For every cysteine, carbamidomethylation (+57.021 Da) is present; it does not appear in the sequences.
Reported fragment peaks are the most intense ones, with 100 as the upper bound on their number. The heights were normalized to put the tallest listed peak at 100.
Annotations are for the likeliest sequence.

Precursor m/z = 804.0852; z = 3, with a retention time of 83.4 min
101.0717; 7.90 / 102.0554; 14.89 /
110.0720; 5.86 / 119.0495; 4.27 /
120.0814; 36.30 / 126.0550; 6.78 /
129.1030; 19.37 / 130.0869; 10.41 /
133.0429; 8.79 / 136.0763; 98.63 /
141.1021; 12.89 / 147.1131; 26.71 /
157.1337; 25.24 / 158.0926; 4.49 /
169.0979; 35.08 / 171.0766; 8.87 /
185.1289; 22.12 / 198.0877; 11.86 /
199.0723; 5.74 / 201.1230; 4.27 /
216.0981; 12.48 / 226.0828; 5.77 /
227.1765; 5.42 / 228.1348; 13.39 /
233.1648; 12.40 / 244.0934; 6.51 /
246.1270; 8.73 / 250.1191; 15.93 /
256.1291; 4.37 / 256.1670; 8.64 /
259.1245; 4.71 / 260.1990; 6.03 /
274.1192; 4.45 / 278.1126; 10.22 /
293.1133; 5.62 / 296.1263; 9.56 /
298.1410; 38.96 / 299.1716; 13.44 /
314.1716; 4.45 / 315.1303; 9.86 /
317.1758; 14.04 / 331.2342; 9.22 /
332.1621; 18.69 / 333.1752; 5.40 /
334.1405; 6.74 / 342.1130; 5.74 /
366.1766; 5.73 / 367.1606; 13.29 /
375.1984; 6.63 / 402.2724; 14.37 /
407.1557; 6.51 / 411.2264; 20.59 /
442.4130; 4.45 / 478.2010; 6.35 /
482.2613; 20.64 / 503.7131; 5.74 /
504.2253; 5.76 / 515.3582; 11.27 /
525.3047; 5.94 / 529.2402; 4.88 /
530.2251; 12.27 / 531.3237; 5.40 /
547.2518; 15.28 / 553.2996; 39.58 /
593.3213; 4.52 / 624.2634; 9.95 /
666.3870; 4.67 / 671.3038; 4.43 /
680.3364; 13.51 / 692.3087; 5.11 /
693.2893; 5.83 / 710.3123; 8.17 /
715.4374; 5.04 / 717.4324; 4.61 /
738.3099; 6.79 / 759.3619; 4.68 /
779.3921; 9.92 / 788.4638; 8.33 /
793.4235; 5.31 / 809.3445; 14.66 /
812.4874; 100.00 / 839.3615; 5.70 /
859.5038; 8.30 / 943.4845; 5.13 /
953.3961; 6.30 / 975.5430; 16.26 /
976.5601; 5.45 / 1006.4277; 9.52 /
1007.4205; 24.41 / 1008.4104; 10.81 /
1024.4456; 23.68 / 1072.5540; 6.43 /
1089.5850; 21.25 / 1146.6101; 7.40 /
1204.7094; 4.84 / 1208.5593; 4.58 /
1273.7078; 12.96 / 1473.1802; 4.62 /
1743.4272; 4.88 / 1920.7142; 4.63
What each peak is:
- y1 +K, 147.1131
- y2 +I, 260.1990
- y3 +A, 331.2342
- y4 +A, 402.2724
- y5 +L, 515.3582
- y7 +AE, 715.4374
- y8 +P, 812.4874
- y9 +Y, 975.5430
- y10 +N, 1089.5850
- y12 +AI, 1273.7078
- b2 +QS, 216.0981
- b5 +PAY, 547.2518
- b6 +Y, 710.3123
- b7 +E, 839.3615
- b8 +N, 953.3961
- b9 +A, 1024.4456
- b11 +IA, 1208.5593
- y1-H2O, 129.1030
- y1-NH3, 130.0869
- y10-NH3, 1072.5540
- y11-NH3^2, 593.3213
- b2-H2O, 198.0877
- b2-NH3, 199.0723
- b3-NH3, 296.1263
- b4-H2O, 366.1766
- b4-NH3, 367.1606
- b5-H2O, 529.2402
- b5-NH3, 530.2251
- b6-H2O, 692.3087
- b6-NH3, 693.2893
- b9-H2O, 1006.4277
- b9-NH3, 1007.4205
- a1, 101.0717
- PA-CO internal, 141.1021
- AI-CO internal, 157.1337
- PA internal, 169.0979
- AI internal, 185.1289
- EN-H2O internal, 226.0828
- IN internal, 228.1348
- EN internal, 244.0934
- NY-CO internal, 250.1191
- SPA internal, 256.1291
- AIA internal, 256.1670
- NY internal, 278.1126
- YE internal, 293.1133
- PAE internal, 298.1410
- NAI internal, 299.1716
- AEL internal, 314.1716
- ENA internal, 315.1303
- PAY internal, 332.1621
- YEN internal, 407.1557
- PAEL internal, 411.2264
- PAELA internal, 482.2613
- PAELAA internal, 553.2996
- PAYYE internal, 624.2634
- PAYYEN internal, 738.3099
- imm. E, 102.0554
- imm. Y, 136.0763
Assignment: QSPAYYENAIAINYPAELAAIK 99%
Mods: none
Elemental formula: C111H168N26O34
Explained intensity: 75%
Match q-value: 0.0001
Source protein: Peptidase S9 prolyl oligopeptidase catalytic domain-containing protein (HMPREF9195_01366, A0AA87NQJ8)

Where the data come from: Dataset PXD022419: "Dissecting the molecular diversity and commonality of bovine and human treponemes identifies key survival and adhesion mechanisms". Conditions of this sample: organism: Treponema sp. T19; material: cell pellet. Digestion: trypsin. Instrument: Q Exactive.